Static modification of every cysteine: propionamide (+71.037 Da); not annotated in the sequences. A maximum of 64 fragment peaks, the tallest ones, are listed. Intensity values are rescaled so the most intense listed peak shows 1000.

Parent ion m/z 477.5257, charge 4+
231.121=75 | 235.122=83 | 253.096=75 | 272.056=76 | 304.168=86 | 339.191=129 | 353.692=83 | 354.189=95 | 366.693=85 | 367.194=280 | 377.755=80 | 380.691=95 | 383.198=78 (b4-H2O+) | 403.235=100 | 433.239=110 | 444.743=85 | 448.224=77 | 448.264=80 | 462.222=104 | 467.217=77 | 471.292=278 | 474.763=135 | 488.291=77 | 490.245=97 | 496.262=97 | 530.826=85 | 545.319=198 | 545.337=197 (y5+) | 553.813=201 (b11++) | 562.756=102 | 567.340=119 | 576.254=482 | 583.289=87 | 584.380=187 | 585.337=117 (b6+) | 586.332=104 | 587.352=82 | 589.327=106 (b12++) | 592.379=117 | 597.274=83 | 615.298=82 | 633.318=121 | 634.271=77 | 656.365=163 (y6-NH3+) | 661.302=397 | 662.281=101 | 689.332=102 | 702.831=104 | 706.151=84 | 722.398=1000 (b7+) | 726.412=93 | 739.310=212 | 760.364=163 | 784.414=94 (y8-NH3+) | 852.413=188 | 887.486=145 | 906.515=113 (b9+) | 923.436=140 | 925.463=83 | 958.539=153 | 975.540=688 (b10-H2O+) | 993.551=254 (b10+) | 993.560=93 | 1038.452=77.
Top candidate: KGNTALHIASLAGQAEVVK (highly likely, 90%)
PTMs: none | Monoisotopic mass: 1906.0636 Da | Precursor mass error: +5.3 ppm | Matched intensity: 31% | Precursor neutral mass: 1906.074 Da

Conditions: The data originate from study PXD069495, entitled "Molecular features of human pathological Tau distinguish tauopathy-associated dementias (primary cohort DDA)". The sample under study is from Homo sapiens. The sample: material: cerebral cortex; clinical group: Alzheimer disease; extract: sarkosyl-insoluble fraction. The protease used was trypsin. The spectra were recorded on timsTOF Pro.